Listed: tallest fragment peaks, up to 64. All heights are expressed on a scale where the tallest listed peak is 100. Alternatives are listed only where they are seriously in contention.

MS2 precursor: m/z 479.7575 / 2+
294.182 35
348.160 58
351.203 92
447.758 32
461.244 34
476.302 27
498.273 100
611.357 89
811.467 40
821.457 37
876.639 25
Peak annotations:
y2 +FK: 294.182
y3 +G: 351.203
y4 +F: 498.273
y5 +L: 611.357
y6 +K(+72.02): 811.467
b2 +M(+15.99)K(+72.02): 348.160
b3 +L: 461.244
prec-CH4SO²⁺: 447.758
Putative peptide: M(+15.99)K(+72.02)LFGFK
Match confidence: 0.75

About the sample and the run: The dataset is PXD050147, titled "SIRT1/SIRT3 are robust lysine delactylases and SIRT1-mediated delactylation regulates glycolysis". The sample was sourced from Homo sapiens. Sample details: strain: HepG2; material: cells; health: hepatoblastoma; genotype: SIRT1 knockout; extract: lysine lactylation peptide enrichment (pan anti-Kla). Cleaved with trypsin. How were the spectra acquired? On Q Exactive HF, using HCD.